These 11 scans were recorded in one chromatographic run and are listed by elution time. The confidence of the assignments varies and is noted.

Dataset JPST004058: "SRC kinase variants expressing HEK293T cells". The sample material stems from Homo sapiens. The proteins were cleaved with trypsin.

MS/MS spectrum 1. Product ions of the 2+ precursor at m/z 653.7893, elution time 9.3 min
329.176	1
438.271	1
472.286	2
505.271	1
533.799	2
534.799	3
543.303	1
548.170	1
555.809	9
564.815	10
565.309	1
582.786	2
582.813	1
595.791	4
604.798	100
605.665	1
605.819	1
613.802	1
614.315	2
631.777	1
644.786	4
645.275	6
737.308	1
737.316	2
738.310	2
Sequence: GLTGS[+79.9663]PGSPGPDGK
Confidence: 35%
Alternatives: GLTGSPGS[+79.9663]PGPDGK, 25%
Observed mass: 1305.564 Da
Annotated peaks for the first candidate: 604.798 = parent-H3PO4++; 645.275 = parent-NH3++; 644.786 = parent-H2O++; 329.176 = b4+

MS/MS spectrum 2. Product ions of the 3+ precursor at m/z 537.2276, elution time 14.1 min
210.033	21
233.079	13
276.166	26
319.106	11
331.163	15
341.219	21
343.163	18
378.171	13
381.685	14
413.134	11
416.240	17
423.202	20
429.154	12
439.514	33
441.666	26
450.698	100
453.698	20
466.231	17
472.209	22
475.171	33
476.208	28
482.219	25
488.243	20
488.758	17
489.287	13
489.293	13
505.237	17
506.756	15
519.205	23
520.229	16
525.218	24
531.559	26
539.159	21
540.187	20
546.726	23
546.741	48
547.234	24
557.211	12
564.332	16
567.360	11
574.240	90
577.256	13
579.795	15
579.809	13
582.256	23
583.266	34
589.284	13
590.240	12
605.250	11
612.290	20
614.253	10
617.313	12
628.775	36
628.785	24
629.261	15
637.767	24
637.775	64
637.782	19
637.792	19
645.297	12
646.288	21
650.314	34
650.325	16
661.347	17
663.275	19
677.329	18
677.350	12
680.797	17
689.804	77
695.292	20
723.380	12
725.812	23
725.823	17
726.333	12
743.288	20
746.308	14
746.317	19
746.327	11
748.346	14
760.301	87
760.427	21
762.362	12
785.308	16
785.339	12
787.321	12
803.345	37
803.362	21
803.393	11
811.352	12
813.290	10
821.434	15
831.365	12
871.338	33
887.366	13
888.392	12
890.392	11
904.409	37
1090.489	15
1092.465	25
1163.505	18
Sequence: C[+57.0215]ASQAGMTAY[+79.9663]GTRR
Confidence: 99%
Elemental formula: C60H101N22O24PS2
Observed mass: 1608.661 Da
Annotated peaks: 689.804 = y12++; 637.775 = y11-NH3++; 546.741 = y9++; 904.409 = y7+; 531.559 = parent-NH3+++; 1092.465 = y9+; 582.256 = y10++; 803.362 = y6+; 646.288 = y11++; 1163.505 = y10+; 680.797 = y12-H2O++; 887.366 = y7-NH3+; 489.287 = y4+; 429.154 = b4-H2O+; 785.339 = y6-H2O+; 557.211 = b6-H2O+; 319.106 = b3+

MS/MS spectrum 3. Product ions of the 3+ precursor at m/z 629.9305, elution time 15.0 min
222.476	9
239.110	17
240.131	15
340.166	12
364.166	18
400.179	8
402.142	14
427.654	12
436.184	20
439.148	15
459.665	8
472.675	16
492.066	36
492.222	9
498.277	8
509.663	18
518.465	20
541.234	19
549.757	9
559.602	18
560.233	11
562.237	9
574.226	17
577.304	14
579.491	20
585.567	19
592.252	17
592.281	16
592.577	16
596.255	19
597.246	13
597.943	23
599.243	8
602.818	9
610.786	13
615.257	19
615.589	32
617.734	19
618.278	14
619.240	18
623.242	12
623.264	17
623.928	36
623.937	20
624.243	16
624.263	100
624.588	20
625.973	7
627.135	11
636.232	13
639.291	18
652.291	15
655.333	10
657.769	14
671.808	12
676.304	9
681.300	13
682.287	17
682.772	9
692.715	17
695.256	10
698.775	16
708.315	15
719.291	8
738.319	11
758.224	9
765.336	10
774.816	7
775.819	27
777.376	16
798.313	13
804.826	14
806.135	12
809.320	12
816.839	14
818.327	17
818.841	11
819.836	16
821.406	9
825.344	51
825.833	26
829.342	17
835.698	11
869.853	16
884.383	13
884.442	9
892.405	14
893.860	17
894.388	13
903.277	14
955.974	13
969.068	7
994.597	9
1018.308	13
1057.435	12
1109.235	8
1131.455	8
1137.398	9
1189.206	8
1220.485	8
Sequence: THTGEKPY[+79.9663]EC[+57.0215]IQC[+57.0215]GK
Confidence: 99%
Elemental formula: C75H119N22O29PS2
Observed mass: 1886.770 Da
Annotated peaks: 624.263 = parent-NH3+++; 825.344 = y13++; 623.928 = parent-H2O+++; 617.734 = y9++; 364.166 = y3+; 893.860 = y14++; 239.110 = b2+; 698.775 = b11++; 816.839 = y13-NH3++; 894.388 = y7+; 340.166 = b3+; 765.336 = y6+; 1137.398 = y8+; 562.237 = b9++; 492.222 = y4+; 774.816 = y12++

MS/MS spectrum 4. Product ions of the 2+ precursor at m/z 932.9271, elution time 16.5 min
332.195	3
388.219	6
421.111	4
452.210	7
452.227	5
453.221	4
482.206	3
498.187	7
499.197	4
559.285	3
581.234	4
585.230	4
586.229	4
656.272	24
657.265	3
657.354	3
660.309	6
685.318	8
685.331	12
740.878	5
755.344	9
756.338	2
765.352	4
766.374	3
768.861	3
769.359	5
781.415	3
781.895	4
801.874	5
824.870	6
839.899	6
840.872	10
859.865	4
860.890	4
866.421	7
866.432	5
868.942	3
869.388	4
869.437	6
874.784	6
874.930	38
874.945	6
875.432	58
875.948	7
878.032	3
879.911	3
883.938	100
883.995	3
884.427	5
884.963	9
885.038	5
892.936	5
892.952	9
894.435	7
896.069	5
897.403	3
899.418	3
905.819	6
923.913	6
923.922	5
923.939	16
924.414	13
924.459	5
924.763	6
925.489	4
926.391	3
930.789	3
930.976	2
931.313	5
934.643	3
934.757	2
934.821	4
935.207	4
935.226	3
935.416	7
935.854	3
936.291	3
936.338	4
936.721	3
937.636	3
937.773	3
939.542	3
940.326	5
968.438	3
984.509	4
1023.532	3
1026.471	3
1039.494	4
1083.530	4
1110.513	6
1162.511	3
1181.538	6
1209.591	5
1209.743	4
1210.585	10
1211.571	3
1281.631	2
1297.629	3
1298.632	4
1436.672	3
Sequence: GEAAAERPGEAAVASS[+79.9663]PSK
Confidence: 50%
Alternatives: GEAAAERPGEAAVAS[+79.9663]SPSK, 30%; GEAAAERPGEAAVASSPS[+79.9663]K, 15%
Observed mass: 1863.840 Da
Annotated peaks for the first candidate: 883.938 = parent-H3PO4++; 656.272 = y6+; 924.414 = parent-NH3++; 685.331 = b7+; 755.344 = y7+; 498.187 = y4+; 1110.513 = b12+; 839.899 = y17++; 660.309 = y13-NH3++; 923.922 = parent-H2O++; 769.359 = y15++ isotope; 1209.591 = b13+; 765.352 = b8-NH3+; 859.865 = b18++; 585.230 = y5+; 1039.494 = b11+; 897.403 = y9+; 768.861 = y15++; 1436.672 = b16-H3PO4+; 657.354 = y7-H3PO4+; 968.438 = b10+; 1162.511 = y12-H2O+

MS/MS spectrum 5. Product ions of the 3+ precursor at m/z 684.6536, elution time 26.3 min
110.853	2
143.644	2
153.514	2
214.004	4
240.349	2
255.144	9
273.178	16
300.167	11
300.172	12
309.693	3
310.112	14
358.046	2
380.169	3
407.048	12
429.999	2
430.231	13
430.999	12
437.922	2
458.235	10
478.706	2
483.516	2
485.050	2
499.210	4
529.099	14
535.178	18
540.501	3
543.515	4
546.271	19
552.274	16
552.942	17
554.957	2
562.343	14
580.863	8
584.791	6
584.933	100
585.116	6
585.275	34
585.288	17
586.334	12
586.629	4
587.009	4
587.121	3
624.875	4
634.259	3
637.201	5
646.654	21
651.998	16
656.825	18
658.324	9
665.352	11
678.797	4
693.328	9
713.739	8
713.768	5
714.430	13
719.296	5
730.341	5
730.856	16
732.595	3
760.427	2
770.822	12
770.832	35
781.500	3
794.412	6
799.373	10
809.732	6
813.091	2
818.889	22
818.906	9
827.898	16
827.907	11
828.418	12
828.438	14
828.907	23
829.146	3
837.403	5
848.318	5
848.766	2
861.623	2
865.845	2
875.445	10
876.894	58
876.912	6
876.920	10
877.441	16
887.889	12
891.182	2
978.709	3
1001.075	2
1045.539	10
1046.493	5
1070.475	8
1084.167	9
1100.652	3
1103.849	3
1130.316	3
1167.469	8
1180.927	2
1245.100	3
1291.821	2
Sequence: WLPVQES[+79.9663]STDDKKPGER
Confidence: 45%
Alternatives: WLPVQESS[+79.9663]TDDKKPGER, 40%
Observed mass: 2050.939 Da
Annotated peaks for the first candidate: 584.933 = y15+++; 876.894 = y15++; 651.998 = parent-H3PO4+++; 714.430 = y6+; 300.172 = b2+; 586.334 = y5+; 827.907 = y15-H3PO4++; 458.235 = y4+; 1045.539 = y9+

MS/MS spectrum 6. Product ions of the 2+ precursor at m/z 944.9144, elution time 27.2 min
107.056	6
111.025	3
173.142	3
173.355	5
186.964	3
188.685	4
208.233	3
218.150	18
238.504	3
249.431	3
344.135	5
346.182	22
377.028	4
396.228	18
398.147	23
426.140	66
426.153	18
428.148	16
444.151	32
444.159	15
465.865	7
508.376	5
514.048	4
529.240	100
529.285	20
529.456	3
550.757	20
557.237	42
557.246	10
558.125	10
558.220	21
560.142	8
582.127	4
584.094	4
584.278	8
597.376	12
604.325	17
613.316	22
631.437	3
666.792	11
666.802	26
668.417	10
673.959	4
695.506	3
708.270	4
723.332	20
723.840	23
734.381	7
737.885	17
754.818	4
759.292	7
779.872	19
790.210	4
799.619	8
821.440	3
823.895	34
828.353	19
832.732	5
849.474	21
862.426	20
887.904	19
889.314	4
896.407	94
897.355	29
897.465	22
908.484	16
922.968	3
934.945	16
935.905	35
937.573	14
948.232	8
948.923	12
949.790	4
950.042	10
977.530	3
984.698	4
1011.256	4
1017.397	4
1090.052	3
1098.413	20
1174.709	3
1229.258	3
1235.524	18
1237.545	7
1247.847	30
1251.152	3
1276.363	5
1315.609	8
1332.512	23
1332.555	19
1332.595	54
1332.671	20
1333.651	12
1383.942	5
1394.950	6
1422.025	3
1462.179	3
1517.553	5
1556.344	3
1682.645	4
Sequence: Y[+79.9663]SLIPDEEEEKEEAK
Confidence: 95%
Elemental formula: C78H122N17O35P
Observed mass: 1887.814 Da
Annotated peaks: 529.240 = a4+; 426.140 = b3-H2O+; 1332.595 = y11+; 557.237 = b4+; 935.905 = parent-H2O++; 444.151 = b3+; 723.840 = y12++ isotope; 723.332 = y12++; 862.426 = y7+; 779.872 = y13++; 1235.524 = y10+; 218.150 = y2+; 604.325 = y5+; 666.792 = y11++

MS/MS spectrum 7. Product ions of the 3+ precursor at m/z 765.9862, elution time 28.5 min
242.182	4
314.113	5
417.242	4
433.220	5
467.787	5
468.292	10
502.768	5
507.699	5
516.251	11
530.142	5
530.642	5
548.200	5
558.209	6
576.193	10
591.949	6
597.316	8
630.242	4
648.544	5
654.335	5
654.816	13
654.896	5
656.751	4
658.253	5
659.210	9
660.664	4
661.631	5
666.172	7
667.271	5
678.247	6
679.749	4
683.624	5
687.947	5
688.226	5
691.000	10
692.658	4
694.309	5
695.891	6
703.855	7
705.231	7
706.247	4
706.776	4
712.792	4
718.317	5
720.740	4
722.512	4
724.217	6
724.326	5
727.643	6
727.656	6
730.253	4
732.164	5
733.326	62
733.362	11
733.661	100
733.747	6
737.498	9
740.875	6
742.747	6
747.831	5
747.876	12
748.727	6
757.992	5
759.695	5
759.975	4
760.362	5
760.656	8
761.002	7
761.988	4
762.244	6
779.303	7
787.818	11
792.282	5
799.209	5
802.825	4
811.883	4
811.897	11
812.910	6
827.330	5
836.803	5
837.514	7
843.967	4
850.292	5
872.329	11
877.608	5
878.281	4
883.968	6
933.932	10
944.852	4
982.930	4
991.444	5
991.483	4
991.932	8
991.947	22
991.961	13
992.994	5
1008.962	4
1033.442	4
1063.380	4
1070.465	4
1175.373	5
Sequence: S[+79.9663]FDDEESVDGNRPSSAASAFK
Confidence: 90%
Elemental formula: C92H139N26O41P
Observed mass: 2294.937 Da
Annotated peaks: 733.661 = parent-H3PO4+++ isotope; 733.326 = parent-H3PO4+++; 811.897 = y16++; 576.193 = b5-H3PO4+; 933.932 = y18++; 703.855 = y14++; 705.231 = b6-H3PO4+; 502.768 = y10-NH3++; 991.444 = y19++; 667.271 = b12-H3PO4++; 792.282 = b7-H3PO4+; 433.220 = y9++; 759.975 = parent-H2O+++; 1063.380 = b10-H3PO4+; 802.825 = b15-H3PO4++; 982.930 = y19-NH3++

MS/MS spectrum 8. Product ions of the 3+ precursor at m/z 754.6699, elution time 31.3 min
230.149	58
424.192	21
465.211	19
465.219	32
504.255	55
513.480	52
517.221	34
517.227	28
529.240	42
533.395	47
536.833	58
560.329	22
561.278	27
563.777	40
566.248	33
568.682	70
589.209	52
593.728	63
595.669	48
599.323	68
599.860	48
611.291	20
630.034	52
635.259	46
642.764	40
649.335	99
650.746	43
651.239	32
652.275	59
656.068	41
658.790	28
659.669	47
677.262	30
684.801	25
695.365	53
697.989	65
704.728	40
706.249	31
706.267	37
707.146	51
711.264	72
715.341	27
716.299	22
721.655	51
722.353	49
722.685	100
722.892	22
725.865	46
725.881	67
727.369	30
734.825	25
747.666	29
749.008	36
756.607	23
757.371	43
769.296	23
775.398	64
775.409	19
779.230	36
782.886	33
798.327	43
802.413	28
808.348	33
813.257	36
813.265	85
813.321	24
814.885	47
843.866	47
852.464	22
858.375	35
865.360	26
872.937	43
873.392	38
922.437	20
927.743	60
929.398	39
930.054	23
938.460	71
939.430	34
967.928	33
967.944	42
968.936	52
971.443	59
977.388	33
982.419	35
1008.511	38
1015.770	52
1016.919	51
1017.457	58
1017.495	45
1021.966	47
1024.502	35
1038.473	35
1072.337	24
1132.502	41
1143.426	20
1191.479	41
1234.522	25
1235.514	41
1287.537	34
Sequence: TKGDDT[+79.9663]DTRDDISILATGC[+57.0215]K
Confidence: 75%
Alternatives: TKGDDTDTRDDIS[+79.9663]ILATGC[+57.0215]K, 10%
Observed mass: 2260.988 Da
Annotated peaks for the first candidate: 649.335 = y6+; 813.265 = b7+; 230.149 = b2+; 1016.919 = y18++; 814.885 = b15-H3PO4++; 650.746 = b11++; 798.327 = b14-H2O++; 967.944 = y18-H3PO4++; 873.392 = y15++; 749.008 = parent-NH3+++; 939.430 = y17-H3PO4++; 782.886 = y14++; 517.227 = b5+; 465.211 = y4+

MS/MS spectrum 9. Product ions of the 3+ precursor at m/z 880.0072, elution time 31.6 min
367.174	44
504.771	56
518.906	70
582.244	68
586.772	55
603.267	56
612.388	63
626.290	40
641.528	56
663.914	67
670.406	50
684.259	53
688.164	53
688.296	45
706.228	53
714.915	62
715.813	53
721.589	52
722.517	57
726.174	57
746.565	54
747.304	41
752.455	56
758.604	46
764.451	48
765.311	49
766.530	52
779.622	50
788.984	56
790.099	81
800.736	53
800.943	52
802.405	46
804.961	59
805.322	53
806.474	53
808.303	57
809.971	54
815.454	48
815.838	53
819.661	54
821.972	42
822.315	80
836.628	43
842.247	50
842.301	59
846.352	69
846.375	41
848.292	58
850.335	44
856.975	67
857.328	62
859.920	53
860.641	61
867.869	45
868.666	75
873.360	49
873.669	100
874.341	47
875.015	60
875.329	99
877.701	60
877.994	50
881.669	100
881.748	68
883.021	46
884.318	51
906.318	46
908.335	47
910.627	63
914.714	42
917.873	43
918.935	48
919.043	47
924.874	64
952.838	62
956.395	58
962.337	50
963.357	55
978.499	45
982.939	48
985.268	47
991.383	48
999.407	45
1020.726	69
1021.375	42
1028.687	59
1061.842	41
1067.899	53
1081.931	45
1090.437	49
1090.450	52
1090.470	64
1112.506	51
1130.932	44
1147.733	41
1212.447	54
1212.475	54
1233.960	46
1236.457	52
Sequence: NTY[+79.9663]QGFNGMDRDYGPGSYGGMDR
Confidence: 55%
Observed mass: 2637.000 Da
Annotated peaks: 715.813 = y13++; 1090.450 = y20++; 962.337 = b8+; 874.341 = parent-NH3+++; 1081.931 = y20-NH3++

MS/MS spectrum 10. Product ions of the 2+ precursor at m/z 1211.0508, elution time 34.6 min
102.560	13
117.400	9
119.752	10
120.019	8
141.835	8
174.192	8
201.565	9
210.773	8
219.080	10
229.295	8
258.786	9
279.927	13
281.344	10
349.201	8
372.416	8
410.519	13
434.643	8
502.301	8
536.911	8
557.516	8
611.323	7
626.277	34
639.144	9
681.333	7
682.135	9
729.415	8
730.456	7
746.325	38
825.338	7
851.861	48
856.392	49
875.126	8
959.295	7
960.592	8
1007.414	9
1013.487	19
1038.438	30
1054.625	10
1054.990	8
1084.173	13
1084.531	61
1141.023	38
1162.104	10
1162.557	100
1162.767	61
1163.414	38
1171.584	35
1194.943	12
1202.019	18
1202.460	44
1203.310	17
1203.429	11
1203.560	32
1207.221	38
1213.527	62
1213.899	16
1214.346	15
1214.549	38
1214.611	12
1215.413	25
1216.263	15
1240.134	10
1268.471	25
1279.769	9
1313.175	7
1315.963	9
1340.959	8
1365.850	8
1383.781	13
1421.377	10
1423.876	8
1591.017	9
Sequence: AATEALGEKS[+79.9663]PDSATVSGYDIMK
Confidence: 50%
Alternatives: AAT[+79.9663]EALGEKSPDSATVSGYDIMK, 5%
Observed mass: 2420.087 Da
Annotated peaks for the first candidate: 1084.531 = y10+; 746.325 = b15-H2O++; 1171.584 = y11+; 1038.438 = b10+; 1013.487 = y9+; 1007.414 = b20-NH3++

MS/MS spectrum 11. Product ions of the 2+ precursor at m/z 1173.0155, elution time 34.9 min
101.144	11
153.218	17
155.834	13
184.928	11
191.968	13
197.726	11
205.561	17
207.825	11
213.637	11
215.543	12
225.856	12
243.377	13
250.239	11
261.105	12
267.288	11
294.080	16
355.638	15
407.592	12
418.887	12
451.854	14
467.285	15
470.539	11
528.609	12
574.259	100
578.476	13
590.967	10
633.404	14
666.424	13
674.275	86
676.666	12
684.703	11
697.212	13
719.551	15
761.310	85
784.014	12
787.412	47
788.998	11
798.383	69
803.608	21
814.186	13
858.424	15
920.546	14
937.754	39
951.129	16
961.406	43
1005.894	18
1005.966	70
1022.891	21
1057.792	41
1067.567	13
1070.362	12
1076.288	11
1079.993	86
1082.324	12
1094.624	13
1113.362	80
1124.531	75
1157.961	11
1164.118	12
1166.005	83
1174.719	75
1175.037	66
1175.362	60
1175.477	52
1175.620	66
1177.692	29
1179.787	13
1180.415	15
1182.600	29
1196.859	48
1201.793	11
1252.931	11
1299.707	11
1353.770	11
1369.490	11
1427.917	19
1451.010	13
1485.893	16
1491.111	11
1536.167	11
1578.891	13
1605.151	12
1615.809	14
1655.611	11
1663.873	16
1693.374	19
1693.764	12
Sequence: ADRDESSPY[+79.9663]AAMLAAQDVAQR
Confidence: 50%
Alternatives: ADRDESS[+79.9663]PYAAMLAAQDVAQR, 5%
Observed mass: 2344.016 Da
Annotated peaks for the first candidate: 674.275 = b6+; 1079.993 = y19++; 761.310 = b7+; 787.412 = y7+